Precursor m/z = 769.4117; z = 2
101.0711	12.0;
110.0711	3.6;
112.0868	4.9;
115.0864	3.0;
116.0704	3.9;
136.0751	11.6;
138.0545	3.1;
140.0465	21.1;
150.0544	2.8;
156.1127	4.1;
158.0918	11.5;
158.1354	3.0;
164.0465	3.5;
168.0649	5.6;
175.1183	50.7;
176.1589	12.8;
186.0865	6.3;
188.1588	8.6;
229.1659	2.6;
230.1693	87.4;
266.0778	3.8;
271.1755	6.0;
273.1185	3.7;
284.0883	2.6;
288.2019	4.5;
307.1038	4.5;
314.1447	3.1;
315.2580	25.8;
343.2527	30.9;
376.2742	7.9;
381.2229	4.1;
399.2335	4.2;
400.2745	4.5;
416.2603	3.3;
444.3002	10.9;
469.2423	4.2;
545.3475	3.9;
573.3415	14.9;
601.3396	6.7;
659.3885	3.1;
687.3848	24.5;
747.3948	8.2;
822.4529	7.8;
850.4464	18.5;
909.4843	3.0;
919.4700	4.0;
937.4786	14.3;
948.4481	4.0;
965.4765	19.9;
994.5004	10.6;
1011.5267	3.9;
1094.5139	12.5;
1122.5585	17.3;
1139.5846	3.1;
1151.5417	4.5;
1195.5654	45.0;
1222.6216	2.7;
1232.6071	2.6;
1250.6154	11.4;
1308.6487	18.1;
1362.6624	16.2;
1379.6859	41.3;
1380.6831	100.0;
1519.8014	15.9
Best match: [TMT6plex]-LTENYSGQQLR (0.99)
Theoretical neutral mass: 1536.8099 Da
Matched intensity: 61%
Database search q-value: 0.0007
Species: Nematostella vectensis
Precursor neutral mass: 1536.809 Da
Order not shown by the fragments: none
What each peak is: 175.1183 y1; 288.2019 y2; 416.2603 y3; 601.3396 y5; 965.4765 y8; 1094.5139 y9; 1195.5654 y10; 343.2527 b1; 444.3002 b2; 573.3415 b3; 687.3848 b4; 850.4464 b5; 937.4786 b6; 994.5004 b7; 1122.5585 b8; 1250.6154 b9; 158.0918 y1-NH3; 271.1755 y2-NH3; 399.2335 y3-NH3; 948.4481 y8-NH3; 919.4700 b6-H2O; 1232.6071 b9-H2O; 315.2580 a1; 545.3475 a3; 659.3885 a4; 822.4529 a5; 909.4843 a6; 1222.6216 a9; 186.0865 internal-GQ; 273.1185 internal-SGQ; 314.1447 internal-GQQ; 101.0711 Imm-Q; 112.0868 Imm-R-NH3; 136.0751 Imm-Y; 230.1693 intact tag

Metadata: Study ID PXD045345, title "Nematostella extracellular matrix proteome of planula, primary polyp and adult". Organism: Nematostella vectensis. Conditions of this sample: material: decellularized mesoglea (extracellular matrix). Proteolysis was carried out with trypsin. Instrument = Q Exactive.